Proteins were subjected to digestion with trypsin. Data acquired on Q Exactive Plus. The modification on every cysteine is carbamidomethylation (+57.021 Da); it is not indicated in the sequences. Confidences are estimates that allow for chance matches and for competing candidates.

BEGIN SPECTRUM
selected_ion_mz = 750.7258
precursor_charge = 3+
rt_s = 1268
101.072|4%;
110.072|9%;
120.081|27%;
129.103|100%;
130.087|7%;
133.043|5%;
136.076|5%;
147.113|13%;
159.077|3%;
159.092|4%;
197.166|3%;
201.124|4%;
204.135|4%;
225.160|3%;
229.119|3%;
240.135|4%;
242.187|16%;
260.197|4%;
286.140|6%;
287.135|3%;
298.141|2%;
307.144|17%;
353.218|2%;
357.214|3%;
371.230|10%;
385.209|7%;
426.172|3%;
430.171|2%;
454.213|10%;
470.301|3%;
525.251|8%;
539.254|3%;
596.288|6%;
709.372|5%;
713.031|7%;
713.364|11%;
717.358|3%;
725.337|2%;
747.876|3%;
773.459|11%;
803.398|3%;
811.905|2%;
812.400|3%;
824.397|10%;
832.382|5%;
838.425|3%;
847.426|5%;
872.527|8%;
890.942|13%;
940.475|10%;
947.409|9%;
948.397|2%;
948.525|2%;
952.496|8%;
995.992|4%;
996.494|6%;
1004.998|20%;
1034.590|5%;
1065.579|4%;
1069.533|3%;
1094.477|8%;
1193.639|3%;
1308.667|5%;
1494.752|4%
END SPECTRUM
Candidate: IKEVSAQWDQLKDLAAFCK (99%)
Calculated mass: 2249.1514 Da
Precursor error: +1.8 ppm
Intensity explained: 78%
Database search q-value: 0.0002
Measured neutral mass: 2249.156 Da
Residues the ladder does not order: none
Ions assigned:
  129.103 y1-H2O
  120.081 immonium F
  1004.998 y17 2+
  307.144 y2
  242.187 b2
  890.942 y15 2+
  147.113 y1
  713.364 y18 3+ iso1
  371.230 b3
  824.397 y7
  940.475 y16 2+
  454.213 y3
  952.496 y8
  525.251 y4
  130.087 y1-NH3
  713.031 y18 3+
  996.494 y17-H2O 2+ iso1
  596.288 y5
  709.372 y6
  133.043 immonium C(cam)
  1308.667 y11
  847.426 y14 2+
  995.992 y17-H2O 2+
  1494.752 y12
  101.072 immonium Q
  201.124 internal-EV-CO
  159.092 immonium W
  1065.579 y9
  812.400 y13 2+ iso1
  747.876 y12 2+
  287.135 internal-SAQ
  1193.639 y10
  357.214 internal-KEV
  159.077 internal-SA
  803.398 y13-NH3 2+
  229.119 internal-EV
  225.160 b2-NH3
  470.301 b4
  838.425 y14-H2O 2+
  811.905 y13 2+
  430.171 internal-QWD
  353.218 b3-H2O